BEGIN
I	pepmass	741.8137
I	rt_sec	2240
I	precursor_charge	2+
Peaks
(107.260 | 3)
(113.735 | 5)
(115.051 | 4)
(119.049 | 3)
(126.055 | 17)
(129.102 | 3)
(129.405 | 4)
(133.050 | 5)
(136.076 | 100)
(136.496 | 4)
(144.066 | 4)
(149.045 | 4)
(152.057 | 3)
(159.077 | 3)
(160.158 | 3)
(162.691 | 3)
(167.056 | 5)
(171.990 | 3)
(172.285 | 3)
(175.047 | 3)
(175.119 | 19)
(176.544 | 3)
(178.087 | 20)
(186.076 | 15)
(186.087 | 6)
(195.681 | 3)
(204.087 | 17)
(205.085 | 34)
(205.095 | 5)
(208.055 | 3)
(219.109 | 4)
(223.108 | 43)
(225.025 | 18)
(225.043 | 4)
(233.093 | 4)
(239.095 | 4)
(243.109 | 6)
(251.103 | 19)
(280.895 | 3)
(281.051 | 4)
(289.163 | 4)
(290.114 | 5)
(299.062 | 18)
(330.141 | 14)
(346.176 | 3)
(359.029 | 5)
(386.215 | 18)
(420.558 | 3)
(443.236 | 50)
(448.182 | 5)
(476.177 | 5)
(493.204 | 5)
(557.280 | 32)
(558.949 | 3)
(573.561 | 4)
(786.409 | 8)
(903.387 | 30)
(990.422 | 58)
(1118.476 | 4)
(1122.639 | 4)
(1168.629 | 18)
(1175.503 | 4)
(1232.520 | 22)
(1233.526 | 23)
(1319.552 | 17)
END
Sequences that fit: {"YSGGQSC(cam)WNGPNR": 0.99}
Modified residues: carbamidomethylation on C7
Formula: C61H87N21O21S
Matched intensity: 63%
Bonds covered: 11 of 12
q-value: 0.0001
Observed mass: 1481.613 Da
Residues whose order the peaks leave open: C7-W8
Assignments:
internal-GG: 115.051
imm. Y: 136.076
y1: 175.119
internal-GQ: 186.087
a2: 223.108
b2-H2O: 233.093
internal-GGQ: 243.109
b2: 251.103
y2: 289.163
b3-H2O: 290.114
internal-SGGQ: 330.141
y3: 386.215
y4: 443.236
b5-NH3: 476.177
b5: 493.204
y5: 557.280
y7: 903.387
y8: 990.422
y9: 1118.476
y10: 1175.503
y11: 1232.520
y11 isotope: 1233.526
y12: 1319.552

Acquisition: The sample was digested using trypsin. Measurements were performed with Q Exactive as the instrument.